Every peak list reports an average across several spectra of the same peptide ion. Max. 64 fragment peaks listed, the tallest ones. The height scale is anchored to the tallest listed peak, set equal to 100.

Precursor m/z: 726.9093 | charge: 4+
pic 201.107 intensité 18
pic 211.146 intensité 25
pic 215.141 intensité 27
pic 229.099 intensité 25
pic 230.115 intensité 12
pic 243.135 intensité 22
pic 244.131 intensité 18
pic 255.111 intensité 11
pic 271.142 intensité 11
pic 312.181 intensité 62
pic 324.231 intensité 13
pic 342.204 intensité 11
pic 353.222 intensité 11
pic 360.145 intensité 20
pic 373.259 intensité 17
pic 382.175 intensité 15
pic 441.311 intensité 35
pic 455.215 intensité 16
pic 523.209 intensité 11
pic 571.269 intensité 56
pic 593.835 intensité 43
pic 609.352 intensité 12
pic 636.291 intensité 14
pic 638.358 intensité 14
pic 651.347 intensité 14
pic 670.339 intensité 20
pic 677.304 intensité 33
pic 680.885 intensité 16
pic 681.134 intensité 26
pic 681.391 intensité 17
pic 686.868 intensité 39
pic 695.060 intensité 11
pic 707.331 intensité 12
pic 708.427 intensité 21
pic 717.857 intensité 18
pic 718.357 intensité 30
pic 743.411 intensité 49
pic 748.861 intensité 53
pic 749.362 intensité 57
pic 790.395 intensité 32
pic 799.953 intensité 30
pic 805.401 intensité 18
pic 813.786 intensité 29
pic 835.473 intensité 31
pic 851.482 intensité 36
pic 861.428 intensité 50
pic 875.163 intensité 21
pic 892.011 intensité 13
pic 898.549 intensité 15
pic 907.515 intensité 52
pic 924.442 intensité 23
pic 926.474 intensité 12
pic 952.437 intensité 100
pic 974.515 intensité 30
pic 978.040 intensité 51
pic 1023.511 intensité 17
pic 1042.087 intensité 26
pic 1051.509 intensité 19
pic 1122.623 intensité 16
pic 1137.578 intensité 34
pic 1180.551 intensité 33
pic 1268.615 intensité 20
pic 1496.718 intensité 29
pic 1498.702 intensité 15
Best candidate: ALPAIADAVKGDIAILADSGIRN(+0.98)GLDVVR (confident)
Calculated monoisotopic mass: 2903.6080 Da; Protein's organism: Escherichia coli; Residues whose order the peaks leave open: A1-L2, A6-V9, G11-D12, S19-D26, V27-R29
Marked peaks:
353.222 b4
373.259 y3
593.835 y11^2
609.352 b13-H2O^2
651.347 y12^2
680.885 y27^4
681.134 y27^4 isotope
681.391 y27^4 2nd isotope
686.868 y13^2
695.060 y20^3
743.411 y14^2
799.953 y15^2
813.786 y24^3
835.473 y16^2
851.482 y25^3
875.163 y26^3
892.011 y17^2
907.515 y27^3
978.040 y19^2
1042.087 y20^2
1122.623 b12

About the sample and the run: The sample was obtained from Escherichia coli. The spectra were recorded with HCD fragmentation.